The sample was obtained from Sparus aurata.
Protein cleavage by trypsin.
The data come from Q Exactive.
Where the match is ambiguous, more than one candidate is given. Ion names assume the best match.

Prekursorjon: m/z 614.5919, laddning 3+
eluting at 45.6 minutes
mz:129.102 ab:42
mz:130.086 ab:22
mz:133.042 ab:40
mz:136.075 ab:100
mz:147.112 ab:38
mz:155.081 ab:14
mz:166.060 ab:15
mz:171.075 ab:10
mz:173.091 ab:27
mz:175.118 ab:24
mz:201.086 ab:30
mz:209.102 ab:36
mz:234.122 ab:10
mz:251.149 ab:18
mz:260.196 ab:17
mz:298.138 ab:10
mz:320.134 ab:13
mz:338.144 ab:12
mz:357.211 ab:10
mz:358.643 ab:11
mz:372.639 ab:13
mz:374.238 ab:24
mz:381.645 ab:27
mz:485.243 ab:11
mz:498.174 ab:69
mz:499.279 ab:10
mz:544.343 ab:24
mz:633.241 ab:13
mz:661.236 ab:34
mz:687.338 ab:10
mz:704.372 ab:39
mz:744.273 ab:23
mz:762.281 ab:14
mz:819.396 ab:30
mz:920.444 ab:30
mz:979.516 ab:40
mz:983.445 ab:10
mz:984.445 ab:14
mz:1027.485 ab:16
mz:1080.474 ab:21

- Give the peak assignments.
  {"147.112": "y1", "260.196": "y2", "374.238": "y3", "544.343": "y5", "704.372": "y6", "819.396": "y7", "920.444": "y8", "1080.474": "y9", "209.102": "b2", "338.144": "b3", "498.174": "b4", "661.236": "b5", "762.281": "b6", "381.645": "b6(2+)", "129.102": "y1-H2O", "130.086": "y1-NH3", "357.211": "y3-NH3", "320.134": "b3-H2O", "744.273": "b6-H2O", "372.639": "b6-H2O(2+)", "633.241": "a5", "173.091": "internal-AE-CO", "201.086": "internal-AE", "133.042": "imm C(cam)", "136.075": "imm Y"}

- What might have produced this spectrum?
  HAEC[Carbamidomethyl]YTC[Carbamidomethyl]TDC[Carbamidomethyl]GLNLK
Posterior probability: 99%
Other contenders: -

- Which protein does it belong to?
  PDZ and LIM domain protein 2 (PDLIM2, A0A671U7W3), residues 317 to 331.

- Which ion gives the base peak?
  Assignment for m/z 136.075: imm Y, i.e. the immonium ion of tyrosine.

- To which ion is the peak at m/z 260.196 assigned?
  Peak at m/z 260.196, assigned y2: the last 2 residues (LK), charge 1+.